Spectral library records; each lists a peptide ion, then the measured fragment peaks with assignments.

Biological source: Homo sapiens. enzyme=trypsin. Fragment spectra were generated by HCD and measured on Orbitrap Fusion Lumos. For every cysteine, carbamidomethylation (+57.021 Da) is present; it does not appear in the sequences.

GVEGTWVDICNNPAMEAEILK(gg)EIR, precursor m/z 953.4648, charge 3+
```
157.096(9) "b2"
164.583(6)
175.119(8) "y1"
178.202(14)
178.221(100)
192.973(6)
288.204(9) "y2"
417.248(17) "y3"
612.283(11) "b6-H2O"
624.655(7)
659.387(22) "y4"
711.338(9) "b7-H2O"
716.316(8)
772.466(19) "y5"
785.354(9)
801.380(8)
885.557(13) "y6"
1014.592(22) "y7"
1015.610(14)
1066.007(8)
1085.628(35) "y8"
1115.061(11) "y18(2+)"
1208.591(10)
1214.672(25) "y9"
1215.678(29) "y9 M+1"
1345.693(28) "y10"
1416.758(10) "y11"
1471.788(8)
1513.804(50) "y12"
1627.822(9) "y13"
```
Est. probability: 99%